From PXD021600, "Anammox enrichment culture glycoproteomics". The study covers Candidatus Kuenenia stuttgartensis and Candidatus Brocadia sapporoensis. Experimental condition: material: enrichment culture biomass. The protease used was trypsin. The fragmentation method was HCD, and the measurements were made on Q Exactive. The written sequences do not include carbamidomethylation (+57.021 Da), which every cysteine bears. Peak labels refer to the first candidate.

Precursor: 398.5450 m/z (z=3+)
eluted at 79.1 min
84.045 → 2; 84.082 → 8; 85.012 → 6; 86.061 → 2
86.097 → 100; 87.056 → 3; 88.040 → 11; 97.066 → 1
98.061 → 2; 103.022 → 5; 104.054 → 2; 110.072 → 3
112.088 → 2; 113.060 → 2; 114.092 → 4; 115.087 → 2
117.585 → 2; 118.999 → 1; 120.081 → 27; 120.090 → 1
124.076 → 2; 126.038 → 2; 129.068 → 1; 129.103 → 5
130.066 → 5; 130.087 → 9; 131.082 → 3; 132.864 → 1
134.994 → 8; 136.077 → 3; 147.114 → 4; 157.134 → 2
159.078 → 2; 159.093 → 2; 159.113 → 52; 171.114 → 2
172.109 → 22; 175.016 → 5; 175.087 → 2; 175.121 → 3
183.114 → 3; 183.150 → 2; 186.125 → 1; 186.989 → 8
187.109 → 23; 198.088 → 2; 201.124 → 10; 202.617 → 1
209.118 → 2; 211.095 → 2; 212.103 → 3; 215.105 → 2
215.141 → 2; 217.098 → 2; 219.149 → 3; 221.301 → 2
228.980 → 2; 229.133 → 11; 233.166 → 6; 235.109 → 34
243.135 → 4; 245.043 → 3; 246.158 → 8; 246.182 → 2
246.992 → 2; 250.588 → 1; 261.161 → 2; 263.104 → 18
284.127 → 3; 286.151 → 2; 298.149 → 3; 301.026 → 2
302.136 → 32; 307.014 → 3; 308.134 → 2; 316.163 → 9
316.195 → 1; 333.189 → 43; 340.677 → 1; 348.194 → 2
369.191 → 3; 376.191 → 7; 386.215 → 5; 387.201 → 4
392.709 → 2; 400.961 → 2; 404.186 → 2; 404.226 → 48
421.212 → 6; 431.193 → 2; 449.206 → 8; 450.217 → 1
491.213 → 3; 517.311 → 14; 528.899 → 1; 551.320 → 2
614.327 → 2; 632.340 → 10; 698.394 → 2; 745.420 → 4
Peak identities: 86.097 [immonium L/I], 159.113 [a2], 404.226 [y4], 333.189 [y3], 235.109 [DF-CO internal], 302.136 [b3], 120.081 [immonium F], 187.109 [b2], 172.109 [y1-NH3], 263.104 [DF internal], 517.311 [y5], 229.133 [y2-NH3], 88.040 [immonium D], 632.340 [y6], 316.163 [y3-NH3], 246.158 [y2], 449.206 [b4], 421.212 [a4], 233.166 [FI-CO internal], 386.215 [y4-H2O], 745.420 [y7], 387.201 [y4-NH3], 131.082 [AS-CO internal], 491.213 [DFID internal], 284.127 [b3-H2O], 261.161 [FI internal], 215.105 [VD internal], 159.078 [AS internal], 431.193 [b4-H2O], 614.327 [y6-H2O], 202.617 [y4 2+]
Match: SVDFIDIASGR(+14.02) [85%]; anything else [15%]
Modified residues: methylation on R11; Calculated mass: 1192.6088 Da; Error: +3.7 ppm; Matched intensity: 72%; Bonds covered: 8 of 10